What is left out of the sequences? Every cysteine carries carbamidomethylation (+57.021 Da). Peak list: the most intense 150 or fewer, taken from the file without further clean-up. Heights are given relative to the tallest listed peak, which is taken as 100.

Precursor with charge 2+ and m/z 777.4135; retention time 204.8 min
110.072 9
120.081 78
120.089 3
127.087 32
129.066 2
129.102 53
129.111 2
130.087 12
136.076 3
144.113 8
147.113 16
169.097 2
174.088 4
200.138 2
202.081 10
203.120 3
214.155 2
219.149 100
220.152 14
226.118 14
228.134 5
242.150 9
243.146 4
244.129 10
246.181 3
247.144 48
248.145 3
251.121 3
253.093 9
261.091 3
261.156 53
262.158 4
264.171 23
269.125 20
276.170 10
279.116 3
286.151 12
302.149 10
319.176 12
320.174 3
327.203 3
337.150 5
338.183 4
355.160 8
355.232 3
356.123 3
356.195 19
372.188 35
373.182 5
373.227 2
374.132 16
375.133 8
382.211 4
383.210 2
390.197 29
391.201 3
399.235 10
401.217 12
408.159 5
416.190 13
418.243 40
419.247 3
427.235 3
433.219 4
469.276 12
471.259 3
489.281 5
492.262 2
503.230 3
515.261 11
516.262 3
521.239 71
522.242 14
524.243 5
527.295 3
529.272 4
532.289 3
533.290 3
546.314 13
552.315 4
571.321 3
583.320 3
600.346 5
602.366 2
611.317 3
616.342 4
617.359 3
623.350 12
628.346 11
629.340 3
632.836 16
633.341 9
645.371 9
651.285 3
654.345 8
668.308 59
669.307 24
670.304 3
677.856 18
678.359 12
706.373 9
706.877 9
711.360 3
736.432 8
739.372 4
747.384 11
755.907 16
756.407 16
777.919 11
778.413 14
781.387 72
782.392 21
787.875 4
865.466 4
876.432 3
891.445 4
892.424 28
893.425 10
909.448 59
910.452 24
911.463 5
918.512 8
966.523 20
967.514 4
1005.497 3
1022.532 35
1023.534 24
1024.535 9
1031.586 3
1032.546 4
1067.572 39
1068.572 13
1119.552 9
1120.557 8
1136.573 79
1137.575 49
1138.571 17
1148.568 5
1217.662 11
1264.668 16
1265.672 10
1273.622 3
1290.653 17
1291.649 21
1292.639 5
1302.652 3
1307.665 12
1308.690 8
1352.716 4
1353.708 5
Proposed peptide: [Carbamyl]-VFKNLQLFMENK - almost certain
Mods: carbamylation on the N-terminus
Calculated monoisotopic mass: 1552.8072 Da
Error: +3.4 ppm
Share of listed intensity explained: 58%
Backbone bonds with an ion: 11 of 11
Precursor neutral mass: 1552.812 Da
Stretches of unproven order: none
Fragment annotation: 120.08 F immonium, 129.10 y1-H2O, 130.09 y1-NH3, 147.11 y1, 200.14 int NL-CO, 214.16 int LQ-CO, 228.13 int NL, 242.15 int LQ, 243.15 y2-H2O, 244.13 y2-NH3, 251.12 int FM-CO, 261.09 int ME, 261.16 y2, 262.16 y2 iso1, 276.17 int FK, 279.12 int FM, 355.23 int LQL, 372.19 y3-H2O, 375.13 int MEN, 390.20 y3, 391.20 y3 iso1, 401.22 b3-NH3, 408.16 int FME, 418.24 b3, 419.25 b3 iso1, 469.28 int NLQL, 503.23 y4-H2O, 515.26 b4-NH3, 516.26 b4-NH3 iso1, 521.24 y4, 522.24 y4 iso1, 532.29 b4, 628.35 b5-NH3, 632.84 y10²⁺, 633.34 y10²⁺ iso1, 645.37 b5, 651.29 y5-NH3, 668.31 y5, 669.31 y5 iso1, 670.30 y5 iso2, 706.37 y11²⁺, 706.88 y11²⁺ iso1, 781.39 y6, 782.39 y6 iso1, 891.45 y7-H2O, 892.42 y7-NH3, 893.43 y7-NH3 iso1, 909.45 y7, 910.45 y7 iso1, 911.46 y7 iso2, 1005.50 y8-NH3, 1022.53 y8, 1023.53 y8 iso1, 1024.54 y8 iso2, 1119.55 y9-NH3, 1120.56 y9-NH3 iso1, 1136.57 y9, 1137.58 y9 iso1, 1138.57 y9 iso2, 1264.67 y10, 1265.67 y10 iso1

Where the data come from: Derived from Homo sapiens. The sample: strain: LoVo. The proteins underwent trypsin digestion. Fragmentation used: HCD.